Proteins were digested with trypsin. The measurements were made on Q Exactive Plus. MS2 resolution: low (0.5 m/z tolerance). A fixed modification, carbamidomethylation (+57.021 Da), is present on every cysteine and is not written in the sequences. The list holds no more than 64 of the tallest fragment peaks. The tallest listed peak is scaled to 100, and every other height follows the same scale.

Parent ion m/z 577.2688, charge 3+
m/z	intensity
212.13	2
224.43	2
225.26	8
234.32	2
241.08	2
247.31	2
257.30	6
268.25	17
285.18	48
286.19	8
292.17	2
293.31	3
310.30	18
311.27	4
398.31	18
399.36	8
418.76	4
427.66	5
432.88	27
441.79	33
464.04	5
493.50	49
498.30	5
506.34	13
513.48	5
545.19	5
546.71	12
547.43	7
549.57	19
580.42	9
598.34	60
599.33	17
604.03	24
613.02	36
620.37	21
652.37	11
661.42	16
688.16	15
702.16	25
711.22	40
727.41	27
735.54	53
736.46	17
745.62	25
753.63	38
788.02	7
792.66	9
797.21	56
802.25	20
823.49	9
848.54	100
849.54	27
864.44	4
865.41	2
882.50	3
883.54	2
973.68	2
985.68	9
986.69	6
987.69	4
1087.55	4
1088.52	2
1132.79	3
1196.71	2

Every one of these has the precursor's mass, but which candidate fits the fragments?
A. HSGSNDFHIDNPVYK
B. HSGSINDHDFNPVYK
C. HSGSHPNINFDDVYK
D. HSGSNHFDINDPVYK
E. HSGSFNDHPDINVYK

A; HSGSNDFHIDNPVYK.

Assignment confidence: 99%
Peak annotations: {"b2+": 225.26, "y2-NH3+": 293.31, "y2+": 310.30, "b8-H2O++": 432.88, "b8++": 441.79, "y8++": 493.50, "b9++": 498.30, "y4+": 506.34, "b6+": 598.34, "b6+ M+1": 599.33, "b11-H2O++": 604.03, "b11++": 613.02, "y5+": 620.37, "b12-H2O++": 652.37, "b12++": 661.42, "b13-H2O++": 702.16, "b13++": 711.22, "b7-H2O+": 727.41, "y6+": 735.54, "y6+ M+1": 736.46, "y13++": 753.63, "y14-H2O++": 788.02, "b14++": 792.66, "y14++": 797.21, "y7+": 848.54, "y7+ M+1": 849.54, "b8-H2O+": 864.44, "b8+": 882.50, "y8+": 985.68, "y8+ M+1": 986.69, "y9+": 1132.79}